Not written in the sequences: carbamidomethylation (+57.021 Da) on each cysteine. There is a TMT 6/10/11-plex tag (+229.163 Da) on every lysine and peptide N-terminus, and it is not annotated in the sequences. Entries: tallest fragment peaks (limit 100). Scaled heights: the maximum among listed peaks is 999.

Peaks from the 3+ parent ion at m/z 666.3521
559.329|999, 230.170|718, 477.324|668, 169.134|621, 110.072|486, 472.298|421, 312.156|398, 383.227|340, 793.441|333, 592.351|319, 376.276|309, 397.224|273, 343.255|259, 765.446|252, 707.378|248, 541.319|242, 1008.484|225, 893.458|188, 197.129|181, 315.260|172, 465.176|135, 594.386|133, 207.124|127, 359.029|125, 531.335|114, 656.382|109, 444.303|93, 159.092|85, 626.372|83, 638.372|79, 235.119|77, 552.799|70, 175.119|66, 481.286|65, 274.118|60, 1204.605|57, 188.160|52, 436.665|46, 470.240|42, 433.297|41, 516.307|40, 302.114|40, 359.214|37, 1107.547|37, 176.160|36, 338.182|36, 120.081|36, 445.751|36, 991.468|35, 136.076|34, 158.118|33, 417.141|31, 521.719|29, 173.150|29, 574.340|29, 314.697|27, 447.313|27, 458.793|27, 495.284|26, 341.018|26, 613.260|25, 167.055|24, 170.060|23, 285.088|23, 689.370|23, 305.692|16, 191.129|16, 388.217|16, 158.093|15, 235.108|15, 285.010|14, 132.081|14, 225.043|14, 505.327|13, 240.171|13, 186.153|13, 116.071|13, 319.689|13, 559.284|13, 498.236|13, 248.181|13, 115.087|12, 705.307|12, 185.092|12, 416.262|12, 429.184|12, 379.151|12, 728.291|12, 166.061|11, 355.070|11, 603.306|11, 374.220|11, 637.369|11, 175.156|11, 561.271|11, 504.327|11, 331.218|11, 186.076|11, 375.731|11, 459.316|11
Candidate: IESPHPVDWDDTK, probability 99%
Modifications: only the fixed ones
Elemental formula: C84[13C]8H139N19[15N]2O28
Monoisotopic mass: 1996.0308 Da
Mass error: +1.9 ppm
Intensity explained: 81%
Backbone bonds with an ion: 12 of 12
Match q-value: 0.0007
Organism: Mus musculus
Observed mass: 1996.034 Da
Annotated peaks:
559.329 → b3
230.170 → whole tag
477.324 → y2
169.134 → PV-CO internal
110.072 → imm(H)
472.298 → b2
312.156 → PVD internal
793.441 → b5
592.351 → y3
376.276 → y1
397.224 → b5++
343.255 → b1
765.446 → a5
707.378 → y4
541.319 → b3-H2O
1008.484 → y6
893.458 → y5
197.129 → PV internal
315.260 → a1
207.124 → PH-CO internal
531.335 → a3
656.382 → b4
444.303 → a2
159.092 → imm(W)
638.372 → b4-H2O
235.119 → PH internal
552.799 → b8++
274.118 → DW-CO internal
1204.605 → y8
302.114 → DW internal
1107.547 → y7
445.751 → b6++
417.141 → DWD internal
574.340 → y3-H2O
495.284 → b7++
613.260 → PVDWD internal
689.370 → y4-H2O
388.217 → b5-H2O++
498.236 → PVDW internal
185.092 → SP internal
728.291 → PVDWDD internal
459.316 → y2-H2O

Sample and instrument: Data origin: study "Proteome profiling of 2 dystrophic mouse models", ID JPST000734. Sample origin: Mus musculus. Sample conditions: strain: C57BL/6 background; material: tibialis anterior muscle; health: mixed: healthy and Duchenne muscular dystrophy models; time: 80 weeks of age; multiplexed genotypes: wild type, mdx, mdx52 (3 mice each); fraction: IEF fraction 31. The protease used was trypsin. Instrument = Q Exactive; fragmentation = HCD.